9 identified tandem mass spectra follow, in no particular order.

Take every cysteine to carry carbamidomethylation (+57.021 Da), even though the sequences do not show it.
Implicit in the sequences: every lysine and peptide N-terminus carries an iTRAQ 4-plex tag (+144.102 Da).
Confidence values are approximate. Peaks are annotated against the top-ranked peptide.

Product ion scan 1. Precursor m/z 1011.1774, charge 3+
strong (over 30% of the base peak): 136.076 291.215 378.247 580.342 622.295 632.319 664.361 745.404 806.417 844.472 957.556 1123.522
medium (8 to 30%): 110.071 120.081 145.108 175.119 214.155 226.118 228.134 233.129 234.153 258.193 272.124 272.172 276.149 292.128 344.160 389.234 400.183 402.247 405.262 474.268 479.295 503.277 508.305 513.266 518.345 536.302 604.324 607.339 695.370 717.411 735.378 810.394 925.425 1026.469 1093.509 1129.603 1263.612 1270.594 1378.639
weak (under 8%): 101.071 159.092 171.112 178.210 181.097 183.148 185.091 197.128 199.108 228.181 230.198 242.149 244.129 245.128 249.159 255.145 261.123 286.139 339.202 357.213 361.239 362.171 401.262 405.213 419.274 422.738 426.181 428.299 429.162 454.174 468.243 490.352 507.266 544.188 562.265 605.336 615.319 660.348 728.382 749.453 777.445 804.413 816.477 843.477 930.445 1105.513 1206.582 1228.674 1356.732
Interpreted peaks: y(1) +K = 291.215; y(2) +S = 378.247; y(3) +T = 479.295; y(4) +T = 580.342; y(5) +D = 695.370; y(6) +D = 810.394; y(7) +D = 925.425; y(8) +T = 1026.469; y(9) +P = 1123.522; y(9) 2+ = 562.265; y(10) +F = 1270.594; b(1) +L = 258.193; b(2) +M = 389.234; b(3) +N = 503.277; b(4) +E = 632.319; b(5) +L = 745.404; b(6) +V = 844.472; b(7) +I = 957.556; b(9) +N(+0.98)G = 1129.603; b(10) +V = 1228.674; b(11) +Q = 1356.732; y(9)-H2O = 1105.513; b(5)-NH3 = 728.382; a(1) = 230.198; a(2) = 361.239; a(4) = 604.324; a(5) = 717.411; a(6) = 816.477; int. PT-CO = 171.112; int. PT-H2O = 181.097; int. PT = 199.108; int. QI-CO = 214.155; int. VQ = 228.134; int. QI = 242.149; int. FP = 245.128; int. N(+0.98)GV = 272.124; int. IN(+0.98)G = 286.139; int. YQ = 292.128; int. N(+0.98)GVQ = 400.183; int. QIY = 405.213; int. PTDD = 429.162; int. PTDDD = 544.188; Q immonium = 101.071; F immonium = 120.081; Y immonium = 136.076; cleaved tag = 145.108
Proposed peptide: LMNELVIN(+0.98)GVQIYQFPTDDDTTSK with an M+1 precursor
Confidence: 90%
Other contenders: none close
Molecular formula: C128[13C]6H212N30[15N]2O45S
Share of listed intensity explained: 60%
Cleavages seen: 20 of 23

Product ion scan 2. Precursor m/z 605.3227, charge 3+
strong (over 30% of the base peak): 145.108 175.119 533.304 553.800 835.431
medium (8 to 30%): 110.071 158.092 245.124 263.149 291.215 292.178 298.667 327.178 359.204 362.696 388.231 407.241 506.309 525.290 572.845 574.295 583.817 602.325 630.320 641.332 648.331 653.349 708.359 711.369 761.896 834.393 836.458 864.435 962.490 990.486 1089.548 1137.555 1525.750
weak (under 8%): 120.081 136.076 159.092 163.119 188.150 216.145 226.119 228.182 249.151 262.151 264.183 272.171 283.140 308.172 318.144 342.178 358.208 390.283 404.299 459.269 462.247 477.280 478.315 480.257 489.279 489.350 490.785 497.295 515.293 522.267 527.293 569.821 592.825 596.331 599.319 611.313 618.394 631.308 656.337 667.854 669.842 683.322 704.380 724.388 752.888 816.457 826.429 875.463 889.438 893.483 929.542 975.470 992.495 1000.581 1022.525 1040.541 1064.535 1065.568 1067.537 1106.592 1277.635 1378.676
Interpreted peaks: y(1) +R = 175.119; y(2) +S = 262.151; y(5) +GTL = 533.304; y(6) +N(+0.98) = 648.331; y(8) +GE = 834.393; y(9) +K = 1106.592; y(9) 2+ = 553.800; y(10) 2+ +D = 611.313; y(11) 2+ +L = 667.854; y(12) 2+ +S = 711.369; y(13) 2+ +T = 761.896; b(1) +F = 292.178; b(3) +TS = 480.257; b(6) 2+ +LDK = 490.785; b(8) 2+ +GE = 583.817; b(9) 2+ +N(+0.98) = 641.332; b(10) 2+ +G = 669.842; y(1)-NH3 = 158.092; y(2)-NH3 = 245.124; y(3)-NH3 = 358.208; y(5)-H2O = 515.293; y(6)-H2O = 630.320; y(6)-NH3 = 631.308; y(13)-H2O 2+ = 752.888; b(3)-H2O = 462.247; a(1) = 264.183; prec-H2O 3+ = 599.319; int. DK = 388.231; int. KGE = 459.269; int. DKGE = 574.295; F immonium = 120.081; cleaved tag = 145.108
Proposed peptide: FTSLDKGEN(+0.98)GTLSR
Confidence: 99%
Other contenders: none close
Molecular formula: C72[13C]6H128N20[15N]2O27
Share of listed intensity explained: 44%
Cleavages seen: 11 of 13

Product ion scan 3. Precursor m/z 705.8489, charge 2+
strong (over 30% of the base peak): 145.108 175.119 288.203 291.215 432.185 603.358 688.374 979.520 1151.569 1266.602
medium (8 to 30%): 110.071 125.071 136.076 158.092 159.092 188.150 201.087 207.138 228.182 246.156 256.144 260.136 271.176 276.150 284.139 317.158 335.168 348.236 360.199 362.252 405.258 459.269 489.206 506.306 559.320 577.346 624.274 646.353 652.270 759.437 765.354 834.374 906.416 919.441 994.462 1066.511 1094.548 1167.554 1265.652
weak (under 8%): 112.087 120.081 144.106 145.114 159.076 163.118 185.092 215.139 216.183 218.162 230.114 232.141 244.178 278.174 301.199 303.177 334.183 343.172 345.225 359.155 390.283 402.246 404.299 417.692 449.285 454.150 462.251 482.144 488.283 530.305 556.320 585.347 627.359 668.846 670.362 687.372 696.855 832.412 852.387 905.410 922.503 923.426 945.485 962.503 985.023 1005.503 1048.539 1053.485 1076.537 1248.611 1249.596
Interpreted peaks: y(1) +R = 175.119; y(2) +L = 288.203; y(4) +AE = 488.283; y(5) +A = 559.320; y(6) +S = 646.353; y(7) +I = 759.437; y(8) +Y = 922.503; y(9) +G = 979.520; y(10) +N(+0.98) = 1094.548; y(11) +G = 1151.569; b(1) +D = 260.136; b(2) +G = 317.158; b(3) +N(+0.98) = 432.185; b(4) +G = 489.206; b(5) +Y = 652.270; b(6) +I = 765.354; b(7) +S = 852.387; b(8) +A = 923.426; b(9) +A = 994.462; y(1)-NH3 = 158.092; y(2)-NH3 = 271.176; y(9)-NH3 = 962.503; y(10)-H2O = 1076.537; b(7)-H2O = 834.374; b(8)-H2O = 905.410; a(1) = 232.141; a(5) = 624.274; int. SA = 159.076; int. AE = 201.087; int. SAA = 230.114; int. SAAE = 359.155; R-NH3 immonium = 112.087; Y immonium = 136.076; cleaved tag = 145.108; b(8)-H2O 13C = 906.416
Proposed peptide: DGN(+0.98)GYISAAELR
Confidence: 99%
Other contenders: none close
Molecular formula: C57[13C]3H95N16[15N]O22
Share of listed intensity explained: 49%
Cleavages seen: 11 of 11

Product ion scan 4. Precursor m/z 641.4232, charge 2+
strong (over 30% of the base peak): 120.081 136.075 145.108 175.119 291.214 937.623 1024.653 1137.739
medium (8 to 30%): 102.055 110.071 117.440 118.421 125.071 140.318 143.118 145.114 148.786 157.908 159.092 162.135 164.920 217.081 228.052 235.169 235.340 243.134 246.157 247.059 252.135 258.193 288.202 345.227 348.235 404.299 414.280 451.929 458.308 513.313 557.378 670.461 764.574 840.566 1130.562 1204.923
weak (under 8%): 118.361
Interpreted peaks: y(1) +R = 175.119; y(2) +L = 288.202; y(4) +GL = 458.308; y(5) +V = 557.378; y(6) +I = 670.461; y(8) +AV = 840.566; y(9) +P = 937.623; y(10) +S = 1024.653; b(1) +L = 258.193; b(2) +S = 345.227; b(4) +PA = 513.313; a(3) = 414.280; cleaved tag = 145.108
Proposed peptide: LSPAVIVGLLR
Confidence: 99%
Other contenders: none close
Molecular formula: C57[13C]3H108N15[15N]O14
Share of listed intensity explained: 43%
Cleavages seen: 9 of 10

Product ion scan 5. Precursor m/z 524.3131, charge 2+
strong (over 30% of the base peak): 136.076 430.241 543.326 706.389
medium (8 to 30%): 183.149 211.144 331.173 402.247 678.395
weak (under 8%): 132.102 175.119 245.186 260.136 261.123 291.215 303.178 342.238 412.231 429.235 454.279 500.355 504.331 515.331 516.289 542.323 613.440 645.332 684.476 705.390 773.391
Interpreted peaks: y(1) +L = 132.102; y(2) +I = 245.186; y(3) +P = 342.238; b(1) +D = 260.136; b(2) +A = 331.173; b(3) +V = 430.241; b(4) +I = 543.326; b(5) +Y = 706.389; b(3)-H2O = 412.231; a(2) = 303.178; a(3) = 402.247; a(4) = 515.331; a(5) = 678.395; int. PI-CO = 183.149; int. PI = 211.144; int. YP = 261.123; Y immonium = 136.076
Proposed peptide: DAVIYPIL
Confidence: 99%
Other contenders: none close
Molecular formula: C48[13C]3H82N9[15N]O13
Share of listed intensity explained: 93%
Cleavages seen: 7 of 7

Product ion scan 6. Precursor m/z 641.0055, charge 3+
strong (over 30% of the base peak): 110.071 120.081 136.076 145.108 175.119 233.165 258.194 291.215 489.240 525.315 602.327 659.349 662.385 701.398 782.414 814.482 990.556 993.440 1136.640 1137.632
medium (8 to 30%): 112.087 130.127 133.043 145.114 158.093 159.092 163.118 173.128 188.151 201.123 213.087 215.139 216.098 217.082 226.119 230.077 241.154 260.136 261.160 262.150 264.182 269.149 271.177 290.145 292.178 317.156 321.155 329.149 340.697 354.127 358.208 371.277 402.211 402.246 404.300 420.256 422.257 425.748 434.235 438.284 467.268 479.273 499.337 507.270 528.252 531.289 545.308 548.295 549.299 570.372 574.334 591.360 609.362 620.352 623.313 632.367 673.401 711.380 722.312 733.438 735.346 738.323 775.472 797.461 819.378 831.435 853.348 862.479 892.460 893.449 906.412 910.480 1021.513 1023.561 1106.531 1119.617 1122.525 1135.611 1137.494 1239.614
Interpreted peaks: y(1) +R = 175.119; y(2) +S = 262.150; y(4) +TA = 434.235; y(6) +PQ = 659.349; y(7) +C = 819.378; y(8) +S = 906.412; y(9) +S = 993.440; y(10) +L = 1106.531; b(4) = 489.240; b(5) +L = 602.327; b(6) +V = 701.398; b(7) +L = 814.482; y(1)-NH3 = 158.093; a(5) = 574.334; a(6) = 673.401; int. ASG = 216.098; R-NH3 immonium = 112.087; C(cam) immonium = 133.043; cleaved tag = 145.108
Proposed peptide: EASGLVLLSSCPQTASR with an M+1 precursor
Confidence: 99%
Other contenders: none close
Molecular formula: C77[13C]3H138N23[15N]O28S
Share of listed intensity explained: 31%
Cleavages seen: 11 of 16

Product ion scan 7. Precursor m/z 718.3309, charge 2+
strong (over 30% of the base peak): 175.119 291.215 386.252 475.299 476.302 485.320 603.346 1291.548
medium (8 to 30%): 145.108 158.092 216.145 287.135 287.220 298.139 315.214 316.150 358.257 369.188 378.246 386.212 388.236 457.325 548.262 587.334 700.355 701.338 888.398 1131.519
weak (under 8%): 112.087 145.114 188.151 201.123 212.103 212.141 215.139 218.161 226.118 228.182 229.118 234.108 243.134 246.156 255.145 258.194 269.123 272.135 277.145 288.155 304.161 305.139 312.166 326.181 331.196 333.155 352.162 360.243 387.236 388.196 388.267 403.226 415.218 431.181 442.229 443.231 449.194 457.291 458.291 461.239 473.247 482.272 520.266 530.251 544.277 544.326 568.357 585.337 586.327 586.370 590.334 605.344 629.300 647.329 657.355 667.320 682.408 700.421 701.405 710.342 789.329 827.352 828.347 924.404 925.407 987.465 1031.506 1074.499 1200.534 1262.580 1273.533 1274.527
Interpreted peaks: y(1) +R = 175.119; y(4) +GGP = 386.212; y(6) +NE = 629.300; y(7) +C = 789.329; y(8) +V = 888.398; y(9) +V = 987.465; y(10) +S = 1074.499; y(11) +G = 1131.519; b(1) +C = 305.139; b(3) +GS = 449.194; b(4) +V = 548.262; b(5) +V = 647.329; y(1)-NH3 = 158.092; y(2)-NH3 = 255.145; y(3)-NH3 = 312.166; y(4)-NH3 = 369.188; b(3)-H2O = 431.181; b(4)-H2O = 530.251; a(1) = 277.145; a(4) = 520.266; R-NH3 immonium = 112.087; cleaved tag = 145.108
Proposed peptide: CGSVVCNEGGPR
Confidence: 99%
Other contenders: none close
Molecular formula: C53[13C]3H94N19[15N]O20S2
Share of listed intensity explained: 22%
Cleavages seen: 8 of 11

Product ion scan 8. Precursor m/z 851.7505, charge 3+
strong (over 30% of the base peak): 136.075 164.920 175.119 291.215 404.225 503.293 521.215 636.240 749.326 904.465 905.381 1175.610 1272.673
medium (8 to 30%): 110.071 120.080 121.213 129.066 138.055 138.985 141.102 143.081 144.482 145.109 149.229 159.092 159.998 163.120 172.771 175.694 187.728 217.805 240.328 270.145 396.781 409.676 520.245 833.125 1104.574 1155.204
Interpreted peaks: y(1) +R = 175.119; y(3) +TQ = 404.225; y(4) +V = 503.293; y(7) +CQL = 904.465; y(9) +SL = 1104.574; y(10) +A = 1175.610; y(11) +P = 1272.673; b(3) +SCE = 521.215; b(4) +D = 636.240; b(5) +L = 749.326; b(7)-H2O = 905.381; int. TPA = 270.145; cleaved tag = 145.109
Proposed peptide: SCEDLSSLGSTPASLCQLVTQR
Confidence: 90%
Other contenders: none close
Molecular formula: C101[13C]3H177N30[15N]O39S2
Share of listed intensity explained: 53%
Cleavages seen: 10 of 21

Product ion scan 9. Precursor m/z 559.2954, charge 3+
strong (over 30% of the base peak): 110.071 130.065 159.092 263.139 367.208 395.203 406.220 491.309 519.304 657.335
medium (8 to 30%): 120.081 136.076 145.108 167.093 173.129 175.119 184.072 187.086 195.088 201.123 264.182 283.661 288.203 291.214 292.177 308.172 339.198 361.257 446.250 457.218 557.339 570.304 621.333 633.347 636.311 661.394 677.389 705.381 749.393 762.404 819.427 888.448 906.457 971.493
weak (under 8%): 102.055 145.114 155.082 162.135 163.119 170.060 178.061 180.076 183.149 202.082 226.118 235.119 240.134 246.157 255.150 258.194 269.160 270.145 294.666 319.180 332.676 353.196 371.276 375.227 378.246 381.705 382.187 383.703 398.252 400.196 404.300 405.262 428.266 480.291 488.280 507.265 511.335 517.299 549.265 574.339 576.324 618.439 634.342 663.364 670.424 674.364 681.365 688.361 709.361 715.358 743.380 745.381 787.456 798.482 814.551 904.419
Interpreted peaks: y(2) +PF = 263.139; y(3) +H = 400.196; y(4) +G = 457.218; y(5) +L = 570.304; y(6) +S = 657.335; y(10) = 971.493; b(1) +F = 292.177; b(2) +N = 406.220; b(3) +I = 519.304; b(4) +W = 705.381; b(5) +G = 762.404; b(6) +G = 819.427; b(7) +S = 906.457; y(3)-H2O = 382.187; b(4)-NH3 = 688.361; b(5)-NH3 = 745.381; b(7)-H2O = 888.448; a(1) = 264.182; a(3) = 491.309; a(4) = 677.389; int. GH-CO = 167.093; int. SL-CO = 173.129; int. GGS-H2O = 184.072; int. GH = 195.088; int. SL = 201.123; int. GGS = 202.082; int. HP = 235.119; int. LGH = 308.172; int. SLGH = 395.203; H immonium = 110.071; F immonium = 120.081; W immonium = 159.092; cleaved tag = 145.108
Proposed peptide: FNIWGGSLSLGHPF
Confidence: 99%
Other contenders: none close
Molecular formula: C78[13C]3H114N19[15N]O19
Share of listed intensity explained: 61%
Cleavages seen: 12 of 13

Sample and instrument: Source organism: Mus musculus. The sample: material: sperm; itraq mix: Cmtm4 knockout and wild type. The protease used was trypsin. Spectra from Q Exactive.